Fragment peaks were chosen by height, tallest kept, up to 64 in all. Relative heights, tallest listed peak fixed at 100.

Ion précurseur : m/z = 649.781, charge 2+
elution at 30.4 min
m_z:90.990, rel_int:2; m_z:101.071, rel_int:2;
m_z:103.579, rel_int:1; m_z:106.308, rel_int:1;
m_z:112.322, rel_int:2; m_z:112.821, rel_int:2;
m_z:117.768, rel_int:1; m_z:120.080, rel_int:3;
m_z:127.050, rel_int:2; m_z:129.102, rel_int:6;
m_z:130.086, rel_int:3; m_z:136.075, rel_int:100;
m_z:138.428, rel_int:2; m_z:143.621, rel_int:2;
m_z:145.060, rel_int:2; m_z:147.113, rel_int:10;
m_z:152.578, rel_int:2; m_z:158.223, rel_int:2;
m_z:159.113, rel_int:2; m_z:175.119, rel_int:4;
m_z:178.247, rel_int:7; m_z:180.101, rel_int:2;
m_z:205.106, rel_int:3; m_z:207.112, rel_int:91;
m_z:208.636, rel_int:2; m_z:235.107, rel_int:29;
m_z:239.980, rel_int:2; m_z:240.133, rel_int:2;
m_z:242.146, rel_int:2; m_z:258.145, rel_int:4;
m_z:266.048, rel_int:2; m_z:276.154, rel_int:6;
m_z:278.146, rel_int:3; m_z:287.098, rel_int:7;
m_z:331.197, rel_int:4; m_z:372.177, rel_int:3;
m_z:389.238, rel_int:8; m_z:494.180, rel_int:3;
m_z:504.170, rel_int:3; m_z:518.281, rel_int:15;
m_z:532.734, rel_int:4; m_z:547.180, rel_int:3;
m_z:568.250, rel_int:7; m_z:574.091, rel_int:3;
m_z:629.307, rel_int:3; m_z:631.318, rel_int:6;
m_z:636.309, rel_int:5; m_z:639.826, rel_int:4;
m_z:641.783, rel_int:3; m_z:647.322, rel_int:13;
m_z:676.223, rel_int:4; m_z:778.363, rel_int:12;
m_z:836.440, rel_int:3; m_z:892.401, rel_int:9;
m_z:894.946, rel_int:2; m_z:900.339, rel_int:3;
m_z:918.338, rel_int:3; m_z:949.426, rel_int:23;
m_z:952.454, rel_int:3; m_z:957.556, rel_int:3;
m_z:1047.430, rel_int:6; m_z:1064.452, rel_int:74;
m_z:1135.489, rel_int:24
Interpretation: YADGEAVAEDMK
Probability correct: 75%
What each peak is: 129.102 -> y1-H2O, 130.086 -> y1-NH3, 136.075 -> imm Y, 147.113 -> y1, 207.112 -> a2, 235.107 -> b2, 532.734 -> y10++, 568.250 -> y11++, 892.401 -> y8, 949.426 -> y9, 1047.430 -> y10-NH3, 1064.452 -> y10, 1135.489 -> y11

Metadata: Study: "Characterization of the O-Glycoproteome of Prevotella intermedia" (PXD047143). Sample source (organism): Prevotella intermedia ATCC 25611 = DSM 20706. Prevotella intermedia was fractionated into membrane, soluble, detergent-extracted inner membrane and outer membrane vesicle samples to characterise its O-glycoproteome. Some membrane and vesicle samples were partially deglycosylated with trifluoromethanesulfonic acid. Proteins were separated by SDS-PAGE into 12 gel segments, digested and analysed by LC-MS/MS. The sample: strain: ATCC 25611. Digestion protease: trypsin. Instrument for these spectra: Orbitrap Fusion Lumos.